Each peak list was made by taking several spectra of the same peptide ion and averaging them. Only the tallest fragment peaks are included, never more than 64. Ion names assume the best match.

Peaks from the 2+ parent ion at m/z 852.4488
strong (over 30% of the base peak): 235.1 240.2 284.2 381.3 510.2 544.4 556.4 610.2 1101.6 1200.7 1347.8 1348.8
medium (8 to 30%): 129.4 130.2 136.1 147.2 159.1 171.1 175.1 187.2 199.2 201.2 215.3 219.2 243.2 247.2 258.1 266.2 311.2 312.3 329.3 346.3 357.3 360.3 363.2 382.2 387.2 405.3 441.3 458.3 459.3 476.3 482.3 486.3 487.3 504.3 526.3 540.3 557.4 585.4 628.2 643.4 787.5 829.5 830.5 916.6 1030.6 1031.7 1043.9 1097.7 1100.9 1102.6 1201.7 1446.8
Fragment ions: 147.2 is y1, 284.2 is y2, 381.3 is y3, 544.4 is y4, 643.4 is y5, 829.5 is y6, 916.6 is y7, 1030.6 is y8, 1101.6 is y9, 1200.7 is y10, 1347.8 is y11, 1446.8 is y12, 258.1 is b3, 357.3 is b4, 504.3 is b5, 266.2 is y2-H2O, 363.2 is y3-H2O, 526.3 is y4-H2O, 240.2 is b3-H2O, 486.3 is b5-H2O, 585.4 is b6-H2O, 329.3 is a4, 476.3 is a5, 136.1 is imm Y, 382.2 is y3 13C, 830.5 is y6 13C, 1031.7 is y8 13C, 1102.6 is y9 13C, 1201.7 is y10 13C, 1348.8 is y11 13C
First choice: GTVVFVANSWVYPHK
Reliability: 99%
Modified residues: none
Elemental formula: C82H118N20O20
Calculated monoisotopic mass: 1702.8831 Da
Matched intensity: 59%
Cleavages seen: 12 of 14
Order not shown by the fragments: G1-V3

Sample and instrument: Sample organism: Zea mays. Peptides were fragmented with HCD. Fragment masses are of low resolution, good to about 0.5 m/z.